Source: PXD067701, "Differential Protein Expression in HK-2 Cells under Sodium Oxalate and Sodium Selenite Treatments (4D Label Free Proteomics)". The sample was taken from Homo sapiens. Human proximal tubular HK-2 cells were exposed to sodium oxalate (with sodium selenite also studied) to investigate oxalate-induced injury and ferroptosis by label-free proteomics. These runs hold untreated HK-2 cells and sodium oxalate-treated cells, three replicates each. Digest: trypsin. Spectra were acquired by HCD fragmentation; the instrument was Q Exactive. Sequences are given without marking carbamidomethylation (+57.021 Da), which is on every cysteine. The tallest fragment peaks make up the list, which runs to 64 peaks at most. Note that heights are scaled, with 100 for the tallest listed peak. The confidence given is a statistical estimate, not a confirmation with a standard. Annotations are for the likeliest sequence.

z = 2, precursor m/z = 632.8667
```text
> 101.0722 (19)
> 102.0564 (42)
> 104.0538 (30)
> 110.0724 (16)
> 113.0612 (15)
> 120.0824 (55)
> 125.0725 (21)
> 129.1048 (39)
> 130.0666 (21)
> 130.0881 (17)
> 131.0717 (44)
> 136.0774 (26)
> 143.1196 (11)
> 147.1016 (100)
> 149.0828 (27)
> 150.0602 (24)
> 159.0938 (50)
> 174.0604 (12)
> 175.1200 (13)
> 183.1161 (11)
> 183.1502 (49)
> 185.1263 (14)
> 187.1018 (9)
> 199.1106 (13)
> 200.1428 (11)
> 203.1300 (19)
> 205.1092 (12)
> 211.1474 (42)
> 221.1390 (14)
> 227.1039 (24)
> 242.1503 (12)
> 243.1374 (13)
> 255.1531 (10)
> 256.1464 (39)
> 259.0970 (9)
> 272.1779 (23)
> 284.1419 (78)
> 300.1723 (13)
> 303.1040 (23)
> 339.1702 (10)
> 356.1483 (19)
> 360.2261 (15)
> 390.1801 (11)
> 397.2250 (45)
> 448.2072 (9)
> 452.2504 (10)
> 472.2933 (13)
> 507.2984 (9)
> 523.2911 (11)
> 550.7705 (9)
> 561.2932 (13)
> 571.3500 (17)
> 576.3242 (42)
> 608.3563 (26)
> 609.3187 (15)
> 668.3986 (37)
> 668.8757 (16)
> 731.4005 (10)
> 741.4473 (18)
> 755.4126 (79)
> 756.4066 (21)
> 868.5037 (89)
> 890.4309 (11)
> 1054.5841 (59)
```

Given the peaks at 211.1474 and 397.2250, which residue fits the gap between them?
The gap is 186.0776, which matches tryptophan (W), residue mass 186.0793.

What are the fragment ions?
360.2261 -> y3 +NVK; 507.2984 -> y4 +F; 608.3563 -> y5 +T; 755.4126 -> y6 +F; 868.5037 -> y7 +L; 1054.5841 -> y8 +W; 576.3242 -> y9++ +P; 211.1474 -> b2 +LP; 397.2250 -> b3 +W; 129.1048 -> y1-H2O; 130.0881 -> y1-NH3; 183.1502 -> a2; 120.0824 -> imm(F); 159.0938 -> imm(W)

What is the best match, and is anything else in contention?
LPWLFTFNVK (very high, 99%)

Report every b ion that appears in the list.
b2 and b3.